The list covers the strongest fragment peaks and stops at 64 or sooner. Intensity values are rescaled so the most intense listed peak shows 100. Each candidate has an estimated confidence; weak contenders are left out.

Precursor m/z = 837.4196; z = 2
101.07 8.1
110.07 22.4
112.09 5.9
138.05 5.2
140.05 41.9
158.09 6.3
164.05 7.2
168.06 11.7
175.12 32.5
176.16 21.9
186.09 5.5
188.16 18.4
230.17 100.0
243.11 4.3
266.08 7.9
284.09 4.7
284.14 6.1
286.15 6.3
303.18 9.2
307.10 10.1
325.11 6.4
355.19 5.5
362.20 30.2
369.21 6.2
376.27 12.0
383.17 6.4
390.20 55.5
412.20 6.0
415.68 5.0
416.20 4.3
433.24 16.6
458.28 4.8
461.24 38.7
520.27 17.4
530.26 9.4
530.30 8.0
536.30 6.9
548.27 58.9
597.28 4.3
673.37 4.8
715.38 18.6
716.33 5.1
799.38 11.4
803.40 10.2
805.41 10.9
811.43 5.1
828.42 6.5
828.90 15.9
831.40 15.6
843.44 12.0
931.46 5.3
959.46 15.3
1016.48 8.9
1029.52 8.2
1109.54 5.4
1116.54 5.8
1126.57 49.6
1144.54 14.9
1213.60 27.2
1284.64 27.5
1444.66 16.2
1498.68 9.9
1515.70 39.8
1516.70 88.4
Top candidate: [+229.1629]-C[+57.0215]ASPWQGQLNQR - 99%
Chemical formula: C68[13C]4H113N22[15N]O21S; Theoretical neutral mass: 1672.8307 Da; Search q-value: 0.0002; Protein: Ras-GAP domain-containing protein (NEMVEDRAFT_v1g97999, A7RYQ9); Location: 312-323; Species: Nematostella vectensis; Measured neutral mass: 1672.825 Da
Explained peaks:
mz,ion
101.07,Q immonium
112.09,R-NH3 immonium
158.09,y1-NH3
175.12,y1
186.09,int QG
230.17,intact tag
243.11,int NQ
284.14,int PW
286.15,y2-NH3
303.18,y2
362.20,a1
390.20,b1
412.20,int PWQ
433.24,a2
461.24,b2
520.27,a3
530.26,b3-H2O
530.30,y4
548.27,b3
597.28,int PWQGQ
715.38,y6
803.40,a5
828.42,parent-H2O²⁺
828.90,parent-NH3²⁺
831.40,b5
843.44,y7
931.46,a6
959.46,b6
1016.48,b7
1029.52,y8
1109.54,y9-NH3
1116.54,a8
1126.57,y9
1144.54,b8
1213.60,y10
1284.64,y11

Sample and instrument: Derived from Nematostella vectensis. Sample conditions: material: decellularized mesoglea (extracellular matrix). The peptides come from proteins digested with trypsin. The mass spectrometer used for acquisition was Q Exactive.